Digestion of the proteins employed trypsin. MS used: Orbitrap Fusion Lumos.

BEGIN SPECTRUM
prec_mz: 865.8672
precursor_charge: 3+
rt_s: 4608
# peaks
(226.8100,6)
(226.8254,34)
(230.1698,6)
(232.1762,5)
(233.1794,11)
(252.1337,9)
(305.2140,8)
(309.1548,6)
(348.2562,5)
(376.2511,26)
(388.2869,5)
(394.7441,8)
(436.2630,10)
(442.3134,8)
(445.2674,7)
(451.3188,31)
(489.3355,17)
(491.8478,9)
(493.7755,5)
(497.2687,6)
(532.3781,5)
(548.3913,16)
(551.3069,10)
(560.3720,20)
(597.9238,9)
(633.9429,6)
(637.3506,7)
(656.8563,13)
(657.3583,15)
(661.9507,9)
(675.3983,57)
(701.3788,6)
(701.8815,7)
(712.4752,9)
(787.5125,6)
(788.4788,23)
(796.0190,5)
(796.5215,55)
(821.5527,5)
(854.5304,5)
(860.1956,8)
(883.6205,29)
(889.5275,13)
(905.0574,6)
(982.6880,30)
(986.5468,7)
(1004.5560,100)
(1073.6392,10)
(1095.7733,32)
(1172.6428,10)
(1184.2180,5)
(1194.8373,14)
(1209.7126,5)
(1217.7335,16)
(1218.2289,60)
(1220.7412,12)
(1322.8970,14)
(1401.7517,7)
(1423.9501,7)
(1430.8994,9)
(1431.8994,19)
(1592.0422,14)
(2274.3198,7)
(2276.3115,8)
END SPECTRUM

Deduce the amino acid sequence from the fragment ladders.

Precursor record: m/z 865.8672 | charge 3+ | neutral mass 2594.580 Da.

Stepping through the y ions from the C-terminus, beginning from water plus a proton (19.018):
y1 451.3188: +432.3010 = K(+304.21)
y2 883.6205: +432.3017 = K(+304.21)
y3 982.6880: +99.0675 = V
y4 1095.7733: +113.0853 = L/I
y5 1194.8373: +99.0640 = V
y? 1322.8970: +128.0597 = a gap, perhaps Q, or A + G
y? 1423.9501: +101.0531 = T
y? 1592.0422: +168.0921 = a gap, perhaps A + P
From: last y ion; to: whole peptide (MH+); difference: 1003.54 = a stretch of undetermined residues

In the b series, reading runs from the N-terminus and begins at a proton (1.007):
b1 376.2511: +375.2438 = A with the terminal +304.21
b2 489.3355: +113.0844 = L/I
b3 560.3720: +71.0365 = A
b4 675.3983: +115.0263 = D
b5 788.4788: +113.0805 = L/I
b6 889.5275: +101.0487 = T
b7 1004.5560: +115.0285 = D
b9 1172.6428: +168.0868 = a gap, perhaps A + P
b? 1401.7517: +229.1089 = a gap, perhaps Q + T

Sequence with mass gaps: (tmtpro)-ALADLTD<168.0868>T<128.0597>VLVK(tmtpro)K(tmtpro). I and L are not distinguished.

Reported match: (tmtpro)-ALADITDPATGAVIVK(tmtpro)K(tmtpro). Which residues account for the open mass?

168.0868: PA, 168.090 by calculation
128.0597: GA, 128.059 by calculation
Whole peptide: calculated 2594.583 Da, measured 2594.580.

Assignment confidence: 99%
Peak labels: 305.2140 -> cleaved tag; 348.2562 -> a1; 376.2511 -> b1; 442.3134 -> y2 2+; 451.3188 -> y1; 489.3355 -> b2; 491.8478 -> y3 2+; 497.2687 -> int PATGAV; 532.3781 -> a3; 548.3913 -> y4 2+; 560.3720 -> b3; 597.9238 -> y5 2+; 661.9507 -> y7 2+; 675.3983 -> b4; 712.4752 -> y8 2+; 787.5125 -> y10-H2O 2+; 788.4788 -> b5; 796.5215 -> y10 2+; 860.1956 -> precursor-NH3 3+; 883.6205 -> y2; 889.5275 -> b6; 982.6880 -> y3; 986.5468 -> b7-H2O; 1004.5560 -> b7; 1095.7733 -> y4; 1172.6428 -> b9; 1194.8373 -> y5; 1322.8970 -> y7; 1401.7517 -> b12; 1423.9501 -> y8; 1592.0422 -> y10